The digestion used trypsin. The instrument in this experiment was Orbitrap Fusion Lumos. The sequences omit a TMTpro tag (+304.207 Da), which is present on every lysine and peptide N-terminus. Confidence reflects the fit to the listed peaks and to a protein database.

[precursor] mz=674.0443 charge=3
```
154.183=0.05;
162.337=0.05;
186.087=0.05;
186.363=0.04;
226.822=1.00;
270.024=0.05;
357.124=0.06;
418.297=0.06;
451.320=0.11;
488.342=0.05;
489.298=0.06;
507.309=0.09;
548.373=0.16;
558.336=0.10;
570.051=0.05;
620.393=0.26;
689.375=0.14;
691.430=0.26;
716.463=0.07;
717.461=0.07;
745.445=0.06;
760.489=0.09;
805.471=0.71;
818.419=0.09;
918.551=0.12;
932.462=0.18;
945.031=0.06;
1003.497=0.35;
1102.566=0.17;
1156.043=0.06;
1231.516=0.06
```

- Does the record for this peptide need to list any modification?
  No.

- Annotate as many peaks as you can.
  y5 558.336, y6 +M 689.375, y7 +E 818.419, y8 +N 932.462, y9 +A 1003.497, y10 +V 1102.566, b2 +TT 507.309, b3 +L 620.393, b4 +A 691.430, b5 +N 805.471, b6 +I 918.551, b2-H2O 489.298, int AN 186.087

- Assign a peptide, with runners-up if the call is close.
  1. TTLANIVANEMGVNLR	high, 99%

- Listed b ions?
  b2, b3, b4, b5 and b6.

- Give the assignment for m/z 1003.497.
  m/z 1003.497 is due to y9, that is, the last 9 residues (ANEMGVNLR), charge 1+.